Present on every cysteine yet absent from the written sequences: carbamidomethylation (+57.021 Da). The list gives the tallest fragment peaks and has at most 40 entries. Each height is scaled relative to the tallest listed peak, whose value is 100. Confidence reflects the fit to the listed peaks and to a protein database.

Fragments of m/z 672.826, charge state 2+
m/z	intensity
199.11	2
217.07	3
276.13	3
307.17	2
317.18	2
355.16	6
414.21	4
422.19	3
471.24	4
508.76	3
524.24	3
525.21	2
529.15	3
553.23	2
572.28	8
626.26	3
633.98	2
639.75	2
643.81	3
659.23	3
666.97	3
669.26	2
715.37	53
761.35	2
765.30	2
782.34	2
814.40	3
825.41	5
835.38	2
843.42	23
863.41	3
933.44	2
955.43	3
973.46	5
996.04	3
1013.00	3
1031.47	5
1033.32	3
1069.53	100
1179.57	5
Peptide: FQPEQPSNEIR
Reliability: high, 85%
Lower-ranked matches: none
Modified residues: none
Calculated mass: 1343.6470 Da
Share of listed intensity explained: 65%
Bond coverage: 3 of 10
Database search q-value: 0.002
Protein's organism: Mus musculus
Ion assignments: 715.37 y6; 843.42 y7; 1069.53 y9; 825.41 y7-18; 955.43 y8-17; 1179.57 y10-18

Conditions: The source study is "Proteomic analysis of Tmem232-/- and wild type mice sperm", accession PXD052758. The sample comes from Mus musculus. Sample details: material: sperm from caudal epididymis; time: 8 weeks old; multiplexed genotypes: Tmem232 knockout and wild type. Protease: trypsin. Source instrument: timsTOF Pro. Fragment peaks have been charge-reduced to 1+ wherever their charge could be determined.